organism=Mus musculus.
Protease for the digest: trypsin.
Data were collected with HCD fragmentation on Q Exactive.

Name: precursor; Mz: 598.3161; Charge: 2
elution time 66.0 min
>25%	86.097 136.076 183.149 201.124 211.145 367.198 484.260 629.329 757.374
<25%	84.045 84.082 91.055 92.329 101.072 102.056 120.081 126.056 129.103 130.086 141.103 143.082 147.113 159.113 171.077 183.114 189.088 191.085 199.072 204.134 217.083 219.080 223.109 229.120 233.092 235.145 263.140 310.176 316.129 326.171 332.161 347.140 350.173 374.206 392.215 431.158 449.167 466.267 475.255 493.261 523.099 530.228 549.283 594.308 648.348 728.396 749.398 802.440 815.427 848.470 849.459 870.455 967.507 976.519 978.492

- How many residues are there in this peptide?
  The peptide is 11 residues long.

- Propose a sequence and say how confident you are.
    DLPIYTTSASK | 0.99

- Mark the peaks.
  136.076 imm Y, 757.374 y7, 201.124 a2, 484.260 y9^2, 86.097 imm L/I, 84.082 imm K-NH3, 967.507 y9, 147.113 y1, 870.455 y8, 129.103 y1-H2O, 594.308 y6, 130.086 y1-NH3, 475.255 y5-H2O, 493.261 y5, 229.120 b2, 392.215 y4, 326.171 b3, 374.206 y4-H2O

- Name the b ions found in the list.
  b2 and b3.

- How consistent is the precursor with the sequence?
  The m/z should be 598.3139 in theory, so the error is +3.7 ppm.